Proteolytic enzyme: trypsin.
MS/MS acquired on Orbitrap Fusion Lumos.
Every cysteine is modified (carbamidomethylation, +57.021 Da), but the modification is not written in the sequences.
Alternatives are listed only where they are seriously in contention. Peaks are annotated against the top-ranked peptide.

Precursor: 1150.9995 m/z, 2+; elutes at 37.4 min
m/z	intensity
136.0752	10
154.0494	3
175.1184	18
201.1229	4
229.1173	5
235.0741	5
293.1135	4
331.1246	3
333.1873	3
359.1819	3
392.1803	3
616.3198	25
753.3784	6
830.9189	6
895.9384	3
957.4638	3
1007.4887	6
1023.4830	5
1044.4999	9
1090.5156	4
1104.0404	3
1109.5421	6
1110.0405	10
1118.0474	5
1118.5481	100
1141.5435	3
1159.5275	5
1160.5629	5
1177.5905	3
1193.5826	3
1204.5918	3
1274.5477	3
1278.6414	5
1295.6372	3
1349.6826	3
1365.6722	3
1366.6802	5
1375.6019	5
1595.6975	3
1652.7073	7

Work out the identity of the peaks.
136.0752 -> immonium Y | 175.1184 -> y1 | 201.1229 -> a2 | 229.1173 -> b2 | 333.1873 -> y3 | 392.1803 -> b3 | 616.3198 -> y5 | 753.3784 -> y6 | 957.4638 -> y8 | 1044.4999 -> y9 | 1159.5275 -> y10 | 1274.5477 -> y11 | 1375.6019 -> y12 | 1595.6975 -> y14 | 1652.7073 -> y15

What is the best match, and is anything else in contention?
EVYEQGGYTDDSGFHPWTGR (0.99)

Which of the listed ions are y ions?
y1, y3, y5, y6, y8, y9, y10, y11, y12, y14 and y15.

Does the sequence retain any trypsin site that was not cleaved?
Missed sites: 0.

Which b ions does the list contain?
b2 and b3.